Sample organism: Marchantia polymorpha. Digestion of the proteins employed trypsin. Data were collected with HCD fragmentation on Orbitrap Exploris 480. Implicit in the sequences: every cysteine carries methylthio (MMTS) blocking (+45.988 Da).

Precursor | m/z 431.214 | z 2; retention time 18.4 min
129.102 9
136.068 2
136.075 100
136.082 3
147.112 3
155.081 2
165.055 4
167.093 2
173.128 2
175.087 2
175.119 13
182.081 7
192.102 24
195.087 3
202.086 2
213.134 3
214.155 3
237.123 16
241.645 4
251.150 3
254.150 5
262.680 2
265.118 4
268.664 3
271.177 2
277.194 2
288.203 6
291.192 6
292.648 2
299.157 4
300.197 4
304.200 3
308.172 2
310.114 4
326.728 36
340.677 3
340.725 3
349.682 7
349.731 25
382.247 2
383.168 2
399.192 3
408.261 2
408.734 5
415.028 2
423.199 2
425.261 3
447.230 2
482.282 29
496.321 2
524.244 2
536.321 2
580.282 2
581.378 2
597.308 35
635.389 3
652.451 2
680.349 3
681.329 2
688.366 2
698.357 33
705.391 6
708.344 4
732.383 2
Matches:
  YTDGHLR, probability 80%
  YTDGHIR, probability 15%
Leucine and isoleucine cannot be told apart here.
Precursor neutral mass: 860.413 Da
Fragment annotation (first sequence): {"imm(Y)": 136.08, "internal-GH-28": 167.09, "y1": 175.12, "internal-GH": 195.09, "a2": 237.12, "y4^2": 241.65, "internal-HL": 251.15, "b2": 265.12, "y2-17": 271.18, "y2": 288.20, "y5^2": 299.16, "internal-GHL": 308.17, "internal-DGH": 310.11, "y6-18^2": 340.68, "y6^2": 349.68, "internal-DGHL": 423.20, "y3": 425.26, "y4": 482.28, "y5-17": 580.28, "y5": 597.31, "y6-18": 680.35, "y6-17": 681.33, "y6": 698.36}